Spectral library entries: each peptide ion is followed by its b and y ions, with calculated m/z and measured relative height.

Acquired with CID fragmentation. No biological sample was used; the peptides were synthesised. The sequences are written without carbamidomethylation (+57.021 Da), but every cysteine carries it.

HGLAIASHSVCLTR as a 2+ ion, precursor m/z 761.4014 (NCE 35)
276.167, int 2 = y2
308.172, int 10 = b3
379.209, int 23 = b4
389.251, int 2 = y3
394.214, int 1 = b8^2
436.724, int 1 = y7^2
437.730, int 1 = b9^2
480.240, int 1 = y8^2
487.264, int 1 = b10^2
492.293, int 29 = b5
515.759, int 2 = y9^2
549.281, int 12 = y4
563.330, int 21 = b6
567.280, int 2 = b11^2
572.301, int 3 = y10^2
607.819, int 4 = y11^2
623.822, int 1 = b12^2
648.350, int 8 = y5
650.362, int 12 = b7
664.361, int 26 = y12^2
674.346, int 3 = b13^2
692.872, int 52 = y13^2
735.382, int 28 = y6
787.421, int 9 = b8
872.441, int 32 = y7
874.453, int 5 = b9
959.473, int 59 = y8
973.521, int 6 = b10
1030.510, int 100 = y9
1133.552, int 3 = b11
1143.594, int 37 = y10
1214.631, int 39 = y11
1246.636, int 4 = b12
1327.715, int 13 = y12
1347.684, int 4 = b13
1384.737, int 6 = y13

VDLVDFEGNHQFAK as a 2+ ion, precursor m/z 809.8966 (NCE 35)
328.187, int 21 = b3
365.218, int 10 = y3
401.204, int 1 = y7^2
427.255, int 6 = b4
465.725, int 1 = y8^2
493.277, int 11 = y4
539.259, int 9 = y9^2
542.282, int 9 = b5
596.773, int 23 = y10^2
627.791, int 1 = b11^2
630.336, int 14 = y5
646.307, int 18 = y11^2
689.350, int 7 = b6
701.325, int 4 = b12^2
702.849, int 89 = y12^2
736.844, int 2 = b13^2
744.379, int 10 = y6
760.362, int 18 = y13^2
801.400, int 100 = y7
818.393, int 3 = b7
875.415, int 2 = b8
930.443, int 35 = y8
989.457, int 3 = b9
1077.511, int 50 = y9
1126.516, int 16 = b10
1192.538, int 75 = y10
1254.575, int 15 = b11
1291.607, int 11 = y11
1401.643, int 14 = b12
1404.691, int 1 = y12
1472.680, int 14 = b13
1519.718, int 1 = y13

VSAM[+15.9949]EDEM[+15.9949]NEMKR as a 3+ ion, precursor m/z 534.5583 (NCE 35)
152.111, int 1 = y2^2
175.119, int 1 = y1
187.108, int 4 = b2
258.145, int 1 = b3
282.152, int 1 = y4^2
303.214, int 1 = y2
339.174, int 1 = y5^2
405.180, int 2 = b4
412.691, int 5 = y6^2
434.254, int 1 = y3
477.213, int 7 = y7^2
534.726, int 1 = y8^2
599.247, int 14 = y9^2
649.250, int 2 = b6
672.765, int 24 = y10^2
677.340, int 3 = y5
708.284, int 100 = y11^2
714.278, int 1 = b12^2
751.800, int 94 = y12^2
778.292, int 1 = b7
824.375, int 1 = y6
925.328, int 1 = b8
953.418, int 1 = y7
1068.445, int 1 = y8
1197.487, int 1 = y9

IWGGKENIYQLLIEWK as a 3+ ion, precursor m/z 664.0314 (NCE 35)
288.163, int 1 = y4^2
300.171, int 10 = b2
333.192, int 5 = y2
336.179, int 1 = b6^2
344.705, int 1 = y5^2
357.192, int 1 = b3
393.201, int 1 = b7^2
401.247, int 2 = y6^2
414.214, int 1 = b4
449.743, int 2 = b8^2
462.235, int 7 = y3
465.276, int 2 = y7^2
531.274, int 6 = b9^2
542.309, int 3 = b5
546.808, int 3 = y8^2
575.319, int 15 = y4
595.304, int 12 = b10^2
603.350, int 2 = y9^2
651.846, int 14 = b11^2
671.351, int 1 = b6
688.403, int 13 = y5
708.388, int 9 = b12^2
724.893, int 3 = y11^2
764.930, int 9 = b13^2
785.394, int 3 = b7
788.940, int 1 = y12^2
801.487, int 16 = y6
817.451, int 5 = y13^2
829.451, int 10 = b14^2
845.962, int 100 = y14^2
898.478, int 7 = b8
922.491, int 9 = b15^2
929.545, int 9 = y7
939.001, int 22 = y15^2
1061.542, int 2 = b9
1092.609, int 3 = y8
1189.600, int 1 = b10
1205.693, int 1 = y9
1302.684, int 1 = b11
1319.736, int 1 = y10

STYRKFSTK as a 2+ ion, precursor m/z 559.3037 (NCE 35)
189.087, int 16 = b2
248.160, int 15 = y2
335.193, int 28 = y3
352.150, int 3 = b3
392.211, int 21 = b6^2
435.727, int 20 = b7^2
465.264, int 37 = y7^2
482.261, int 54 = y4
486.251, int 100 = b8^2
508.251, int 57 = b4
515.788, int 56 = y8^2
610.356, int 21 = y5
636.346, int 43 = b5
766.457, int 19 = y6
783.415, int 81 = b6
870.447, int 36 = b7
929.520, int 17 = y7
971.495, int 87 = b8

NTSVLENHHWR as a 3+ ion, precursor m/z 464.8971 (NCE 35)
175.119, int 1 = y1
181.103, int 1 = y2^2
216.098, int 11 = b2
249.632, int 1 = y3^2
303.130, int 1 = b3
318.162, int 1 = y4^2
361.198, int 2 = y2
375.183, int 7 = y5^2
402.198, int 2 = b4
439.704, int 7 = y6^2
496.246, int 21 = y7^2
498.257, int 3 = y3
515.282, int 1 = b5
516.747, int 1 = b9^2
545.781, int 23 = y8^2
589.297, int 100 = y9^2
609.786, int 1 = b10^2
639.821, int 6 = y10^2
749.359, int 1 = y5
758.368, int 1 = b7
878.402, int 1 = y6
895.427, int 1 = b8
991.486, int 1 = y7